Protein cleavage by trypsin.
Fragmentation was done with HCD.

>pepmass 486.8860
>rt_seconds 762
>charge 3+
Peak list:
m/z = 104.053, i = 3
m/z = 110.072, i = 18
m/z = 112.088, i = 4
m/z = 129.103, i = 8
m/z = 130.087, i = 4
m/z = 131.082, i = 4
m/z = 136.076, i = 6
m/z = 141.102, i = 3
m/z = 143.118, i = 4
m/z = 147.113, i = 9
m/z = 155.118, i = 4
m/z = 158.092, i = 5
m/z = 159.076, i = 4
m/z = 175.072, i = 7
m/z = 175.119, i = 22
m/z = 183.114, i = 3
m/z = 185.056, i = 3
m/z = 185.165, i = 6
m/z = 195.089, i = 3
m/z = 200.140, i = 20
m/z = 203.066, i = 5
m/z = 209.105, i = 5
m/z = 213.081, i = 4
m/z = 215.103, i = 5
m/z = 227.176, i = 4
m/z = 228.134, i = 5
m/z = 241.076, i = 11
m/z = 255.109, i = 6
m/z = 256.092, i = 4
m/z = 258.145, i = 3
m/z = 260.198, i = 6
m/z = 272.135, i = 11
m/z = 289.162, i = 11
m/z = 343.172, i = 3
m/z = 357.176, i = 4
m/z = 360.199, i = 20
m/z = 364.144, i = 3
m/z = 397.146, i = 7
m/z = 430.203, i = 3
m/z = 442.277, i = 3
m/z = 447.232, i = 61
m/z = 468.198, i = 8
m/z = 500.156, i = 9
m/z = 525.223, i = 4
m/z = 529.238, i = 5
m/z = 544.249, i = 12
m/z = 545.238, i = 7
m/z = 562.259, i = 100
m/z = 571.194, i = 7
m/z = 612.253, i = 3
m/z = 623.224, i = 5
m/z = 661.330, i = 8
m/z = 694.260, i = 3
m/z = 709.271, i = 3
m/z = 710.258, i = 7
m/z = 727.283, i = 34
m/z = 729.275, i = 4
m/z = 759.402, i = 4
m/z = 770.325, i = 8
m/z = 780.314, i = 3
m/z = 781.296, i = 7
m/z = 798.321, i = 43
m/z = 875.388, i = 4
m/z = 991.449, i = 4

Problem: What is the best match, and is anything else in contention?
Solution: NICHGSDAVDSANR
P(correct): 99%

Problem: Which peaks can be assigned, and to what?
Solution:
- 175.119: y(1)
- 289.162: y(2)
- 360.199: y(3)
- 447.232: y(4)
- 562.259: y(5)
- 661.330: y(6)
- 991.449: y(10)
- 228.134: b(2)
- 468.198: b(4)
- 525.223: b(5)
- 612.253: b(6)
- 727.283: b(7)
- 364.144: b(7)(2+)
- 798.321: b(8)
- 158.092: y(1)-17
- 272.135: y(2)-17
- 343.172: y(3)-17
- 430.203: y(4)-17
- 544.249: y(5)-18
- 545.238: y(5)-17
- 709.271: b(7)-18
- 710.258: b(7)-17
- 780.314: b(8)-18
- 781.296: b(8)-17
- 200.140: a(2)
- 770.325: a(8)
- 131.082: int. SA-28
- 159.076: int. SA
- 175.072: int. SD-28
- 185.056: int. SD-18
- 195.089: int. HG
- 203.066: int. SD
- 213.081: int. CH-28
- 215.103: int. VD
- 241.076: int. CH
- 397.146: int. HGSD
- 110.072: immonium H
- 112.088: immonium R-17

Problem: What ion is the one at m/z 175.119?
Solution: Assignment for m/z 175.119: y(1), i.e. the last residue (R), charge 1+.